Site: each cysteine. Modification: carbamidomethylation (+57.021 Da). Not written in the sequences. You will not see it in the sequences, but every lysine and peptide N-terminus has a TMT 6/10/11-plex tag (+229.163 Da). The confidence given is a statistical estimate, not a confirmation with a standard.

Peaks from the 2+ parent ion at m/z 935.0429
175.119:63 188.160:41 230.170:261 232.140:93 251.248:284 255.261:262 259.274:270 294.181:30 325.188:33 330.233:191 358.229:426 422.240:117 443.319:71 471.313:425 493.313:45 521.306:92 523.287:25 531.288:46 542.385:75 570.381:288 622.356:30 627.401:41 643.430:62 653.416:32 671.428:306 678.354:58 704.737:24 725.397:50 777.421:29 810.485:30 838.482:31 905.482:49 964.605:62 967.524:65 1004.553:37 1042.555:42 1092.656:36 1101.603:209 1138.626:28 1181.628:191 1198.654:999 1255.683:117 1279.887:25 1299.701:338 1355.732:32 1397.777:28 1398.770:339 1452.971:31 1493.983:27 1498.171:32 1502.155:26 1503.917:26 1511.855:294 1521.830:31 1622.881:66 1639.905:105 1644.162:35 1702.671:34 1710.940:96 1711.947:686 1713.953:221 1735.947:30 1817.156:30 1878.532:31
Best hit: QLVTPPVQVFGIEGR
Estimated probability: 0.99
Modifications: only the fixed ones; Theoretical neutral mass: 1868.0723 Da; Matched intensity: 64%; Bond coverage: 12 of 14; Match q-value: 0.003; Organism: Mytilus galloprovincialis; Termini: one end was not made by the enzyme; Order not fixed by the main ion series: G11-E13
Matched peaks: 175.119 [y1] | 230.170 [intact tag] | 232.140 [y2] | 294.181 [int(PPV)] | 325.188 [int(PVQ)] | 330.233 [a1] | 358.229 [b1] | 422.240 [int(PPVQ)] | 443.319 [a2] | 471.313 [b2] | 521.306 [int(PPVQV)] | 531.288 [y5] | 542.385 [a3] | 570.381 [b3] | 643.430 [a4] | 653.416 [b4-H2O] | 671.428 [b4] | 678.354 [y6] | 777.421 [y7] | 905.482 [y8] | 964.605 [b7] | 1004.553 [y9] | 1092.656 [b8] | 1101.603 [y10] | 1181.628 [y11-NH3] | 1198.654 [y11] | 1299.701 [y12] | 1398.770 [y13] | 1511.855 [y14]

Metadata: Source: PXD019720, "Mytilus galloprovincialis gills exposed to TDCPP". The sample material stems from Mytilus galloprovincialis. Sample conditions: run type: fraction series; material: gills; mixed conditions: control, solvent control (acetone) and TDCPP 10 µg/L at 7 and 28 days; extract: high pH reversed-phase peptide fraction; fraction: fraction 7. Digested with trypsin. The data come from LTQ Orbitrap Elite.